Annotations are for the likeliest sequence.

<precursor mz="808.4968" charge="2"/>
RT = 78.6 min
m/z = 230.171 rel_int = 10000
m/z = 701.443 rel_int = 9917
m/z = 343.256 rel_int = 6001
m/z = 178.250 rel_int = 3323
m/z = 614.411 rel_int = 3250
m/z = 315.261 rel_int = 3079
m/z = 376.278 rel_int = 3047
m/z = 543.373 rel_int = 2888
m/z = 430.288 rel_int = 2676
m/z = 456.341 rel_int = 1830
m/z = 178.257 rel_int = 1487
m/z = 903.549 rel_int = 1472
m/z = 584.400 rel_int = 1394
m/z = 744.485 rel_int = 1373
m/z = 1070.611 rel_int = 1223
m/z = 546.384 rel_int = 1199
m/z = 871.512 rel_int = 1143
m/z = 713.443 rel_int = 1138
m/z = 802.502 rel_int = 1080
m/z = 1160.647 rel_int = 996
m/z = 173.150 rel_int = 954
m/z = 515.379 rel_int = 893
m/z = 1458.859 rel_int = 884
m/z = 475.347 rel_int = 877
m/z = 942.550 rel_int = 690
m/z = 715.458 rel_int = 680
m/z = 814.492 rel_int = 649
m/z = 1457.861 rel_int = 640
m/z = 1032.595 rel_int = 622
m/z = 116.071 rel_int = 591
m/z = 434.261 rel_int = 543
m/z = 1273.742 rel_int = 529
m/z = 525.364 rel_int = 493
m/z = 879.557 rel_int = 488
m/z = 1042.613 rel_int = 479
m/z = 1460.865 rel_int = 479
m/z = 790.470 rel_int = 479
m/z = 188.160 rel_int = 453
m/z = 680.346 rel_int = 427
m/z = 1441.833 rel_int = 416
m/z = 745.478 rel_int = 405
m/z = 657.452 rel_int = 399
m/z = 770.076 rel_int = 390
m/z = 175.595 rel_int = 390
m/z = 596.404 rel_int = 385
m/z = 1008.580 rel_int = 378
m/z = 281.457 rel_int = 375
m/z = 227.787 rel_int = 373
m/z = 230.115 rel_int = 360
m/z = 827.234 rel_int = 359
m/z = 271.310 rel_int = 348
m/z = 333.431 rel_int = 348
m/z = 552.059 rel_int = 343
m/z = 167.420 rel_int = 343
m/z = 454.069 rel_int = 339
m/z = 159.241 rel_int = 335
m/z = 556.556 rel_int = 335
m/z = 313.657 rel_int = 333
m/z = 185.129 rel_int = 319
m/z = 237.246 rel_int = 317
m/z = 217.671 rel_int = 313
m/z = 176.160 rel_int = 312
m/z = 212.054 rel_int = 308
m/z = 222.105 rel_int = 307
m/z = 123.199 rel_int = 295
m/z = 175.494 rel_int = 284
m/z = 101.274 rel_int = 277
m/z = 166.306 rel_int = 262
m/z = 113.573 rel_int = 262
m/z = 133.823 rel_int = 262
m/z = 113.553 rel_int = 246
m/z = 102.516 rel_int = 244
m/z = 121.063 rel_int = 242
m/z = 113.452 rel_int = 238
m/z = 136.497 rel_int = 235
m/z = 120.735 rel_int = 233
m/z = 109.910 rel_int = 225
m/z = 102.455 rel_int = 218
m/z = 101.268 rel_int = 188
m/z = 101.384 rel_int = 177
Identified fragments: [(376.28, "y1"), (475.35, "y2"), (546.38, "y3"), (745.48, "y5"), (802.50, "y6"), (903.55, "y7"), (1032.60, "y8"), (1160.65, "y9"), (1273.74, "y10"), (343.26, "b1"), (456.34, "b2"), (584.40, "b3"), (713.44, "b4"), (814.49, "b5"), (871.51, "b6"), (942.55, "b7"), (1070.61, "b8"), (315.26, "a1"), (1042.61, "a8"), (230.12, "TGA internal"), (230.17, "whole tag")]
Best match: [+229.1629]-LIQETGAQAVK[+229.1629]
Reliability: confident, 99%
Modifications: a TMT 6/10/11-plex tag on the N-terminus and a TMT 6/10/11-plex tag on K11 | Formula: C66[13C]8H128N16[15N]2O21 | Calculated mass: 1614.9711 Da | Mass error: +4.9 ppm | Backbone bonds with an ion: 10 of 10 | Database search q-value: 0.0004 | Protein: 3-methyl-2-oxobutanoate hydroxymethyltransferase (panB, B8G1S3) | Position in protein: 102-112 | Organism: Desulfitobacterium hafniense | Measured neutral mass: 1614.979 Da | Residues whose order the peaks leave open: none

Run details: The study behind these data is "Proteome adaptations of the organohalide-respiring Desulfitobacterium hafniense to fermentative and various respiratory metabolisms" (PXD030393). Sample source (organism): Desulfitobacterium hafniense DCB-2. Recorded for this sample: strain: DCB-2; material: cells; extract: OFF-Gel peptide fraction; fraction: 06. Protease: trypsin. Note that the data were acquired on Orbitrap Fusion Lumos with HCD fragmentation.